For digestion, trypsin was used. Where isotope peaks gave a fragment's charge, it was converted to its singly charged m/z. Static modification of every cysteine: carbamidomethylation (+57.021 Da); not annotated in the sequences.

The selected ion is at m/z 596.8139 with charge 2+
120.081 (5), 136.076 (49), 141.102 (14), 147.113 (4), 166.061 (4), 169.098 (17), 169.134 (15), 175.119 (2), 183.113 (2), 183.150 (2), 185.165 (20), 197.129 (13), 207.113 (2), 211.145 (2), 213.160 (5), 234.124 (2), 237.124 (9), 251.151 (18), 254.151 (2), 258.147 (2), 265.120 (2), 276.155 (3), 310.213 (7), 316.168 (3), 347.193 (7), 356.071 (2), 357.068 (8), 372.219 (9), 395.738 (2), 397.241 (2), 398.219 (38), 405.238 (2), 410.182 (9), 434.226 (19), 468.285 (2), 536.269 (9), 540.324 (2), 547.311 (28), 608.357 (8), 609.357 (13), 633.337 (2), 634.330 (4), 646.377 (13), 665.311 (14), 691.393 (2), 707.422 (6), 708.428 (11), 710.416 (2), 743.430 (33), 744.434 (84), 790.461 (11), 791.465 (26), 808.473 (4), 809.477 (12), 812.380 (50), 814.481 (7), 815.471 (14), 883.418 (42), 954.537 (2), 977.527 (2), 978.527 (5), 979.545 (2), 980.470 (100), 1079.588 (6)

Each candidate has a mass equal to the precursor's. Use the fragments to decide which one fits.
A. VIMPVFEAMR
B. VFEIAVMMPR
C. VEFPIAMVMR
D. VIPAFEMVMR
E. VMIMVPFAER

The answer is VIPAFEMVMR, option D. Matches (b and y ions) = 4 for A, 1 for B, 2 for C, 8 for D and 1 for E.

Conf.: 0.99
Ions assigned: [(120.081, "imm. F"), (175.119, "y1"), (185.165, "a2"), (213.160, "b2"), (310.213, "b3"), (316.168, "internal PAF"), (536.269, "y4"), (665.311, "y5"), (812.380, "y6"), (883.418, "y7"), (980.470, "y8")]